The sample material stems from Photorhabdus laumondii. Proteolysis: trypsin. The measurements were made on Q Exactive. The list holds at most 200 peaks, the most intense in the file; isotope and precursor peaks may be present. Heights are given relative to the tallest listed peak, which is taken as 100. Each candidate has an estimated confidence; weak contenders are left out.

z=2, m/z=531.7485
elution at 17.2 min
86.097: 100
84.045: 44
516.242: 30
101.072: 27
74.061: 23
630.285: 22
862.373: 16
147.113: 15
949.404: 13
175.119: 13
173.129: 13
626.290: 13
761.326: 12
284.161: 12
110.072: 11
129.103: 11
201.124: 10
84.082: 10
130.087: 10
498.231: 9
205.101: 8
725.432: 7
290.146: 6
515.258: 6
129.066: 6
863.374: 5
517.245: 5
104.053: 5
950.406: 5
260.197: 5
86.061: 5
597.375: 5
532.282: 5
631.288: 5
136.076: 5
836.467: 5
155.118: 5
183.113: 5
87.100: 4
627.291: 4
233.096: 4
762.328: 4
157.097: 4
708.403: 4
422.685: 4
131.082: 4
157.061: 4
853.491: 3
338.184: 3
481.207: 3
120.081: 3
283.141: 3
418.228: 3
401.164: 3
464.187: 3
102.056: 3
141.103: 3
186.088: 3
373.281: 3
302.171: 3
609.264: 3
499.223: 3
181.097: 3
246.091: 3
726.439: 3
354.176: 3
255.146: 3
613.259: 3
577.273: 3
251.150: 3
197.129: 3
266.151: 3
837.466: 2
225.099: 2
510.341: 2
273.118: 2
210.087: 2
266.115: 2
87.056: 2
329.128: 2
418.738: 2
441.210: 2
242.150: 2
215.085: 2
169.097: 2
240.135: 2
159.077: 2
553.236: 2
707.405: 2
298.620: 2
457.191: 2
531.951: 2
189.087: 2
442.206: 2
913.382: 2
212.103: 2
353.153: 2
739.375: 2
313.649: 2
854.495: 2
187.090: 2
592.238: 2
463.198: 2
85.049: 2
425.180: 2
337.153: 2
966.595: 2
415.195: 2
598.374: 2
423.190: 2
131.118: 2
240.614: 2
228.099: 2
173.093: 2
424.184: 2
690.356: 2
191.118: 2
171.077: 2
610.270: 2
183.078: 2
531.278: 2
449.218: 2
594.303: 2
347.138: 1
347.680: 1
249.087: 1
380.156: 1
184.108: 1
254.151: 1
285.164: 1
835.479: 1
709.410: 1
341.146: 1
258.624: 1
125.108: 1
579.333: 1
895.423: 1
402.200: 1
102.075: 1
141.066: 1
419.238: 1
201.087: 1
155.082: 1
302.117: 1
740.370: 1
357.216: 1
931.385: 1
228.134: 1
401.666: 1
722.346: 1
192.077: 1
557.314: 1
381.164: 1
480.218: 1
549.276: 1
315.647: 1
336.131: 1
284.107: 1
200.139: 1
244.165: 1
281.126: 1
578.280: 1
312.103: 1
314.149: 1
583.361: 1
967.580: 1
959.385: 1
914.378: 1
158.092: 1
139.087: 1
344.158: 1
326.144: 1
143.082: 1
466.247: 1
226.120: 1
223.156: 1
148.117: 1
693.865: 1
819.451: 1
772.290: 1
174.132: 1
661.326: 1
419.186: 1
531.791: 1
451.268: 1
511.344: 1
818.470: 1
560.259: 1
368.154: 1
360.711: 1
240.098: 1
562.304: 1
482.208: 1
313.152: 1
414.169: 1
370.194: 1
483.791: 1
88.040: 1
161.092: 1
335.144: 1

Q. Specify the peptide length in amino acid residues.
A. 9 amino acid residues.

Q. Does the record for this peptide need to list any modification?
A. Negative.

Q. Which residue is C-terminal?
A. The residue is arginine (R).

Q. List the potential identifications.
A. LSTMNPEDR (99%)

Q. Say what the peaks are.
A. 175.119 y1, 290.146 y2, 419.186 y3, 516.242 y4, 258.624 y4^2+, 630.285 y5, 315.647 y5^2+, 761.326 y6, 381.164 y6^2+, 862.373 y7, 949.404 y8, 201.124 b2, 302.171 b3, 158.092 y1-NH3, 273.118 y2-NH3, 498.231 y4-H2O, 613.259 y5-NH3, 422.685 y7-H2O^2+, 183.113 b2-H2O, 284.161 b3-H2O, 173.129 a2, 161.092 internal-ST-CO, 171.077 internal-ST-H2O, 184.108 internal-NP-CO, 189.087 internal-ST, 205.101 internal-TM-CO, 212.103 internal-NP, 215.085 internal-TM-H2O, 233.096 internal-TM, 246.091 internal-MN, 329.128 internal-TMN-H2O, 341.146 internal-NPE, 347.138 internal-TMN, 74.061 imm T, 84.045 imm E-H2O, 86.097 imm L/I, 87.056 imm N, 88.040 imm D, 102.056 imm E, 104.053 imm M, 85.049 imm E-H2O 13C, 87.100 imm L/I 13C, 174.132 a2 13C, 285.164 b3-H2O 13C, 423.190 y7-H2O^2+ 13C, 517.245 y4 13C, 631.288 y5 13C, 762.328 y6 13C, 863.374 y7 13C, 950.406 y8 13C

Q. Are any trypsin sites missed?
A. None.

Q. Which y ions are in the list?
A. y1, y2, y3, y4, y5, y6, y7 and y8.

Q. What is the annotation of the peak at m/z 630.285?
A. The peak at m/z 630.285 is the ion y5, which here means the last 5 residues (NPEDR), charge 1+.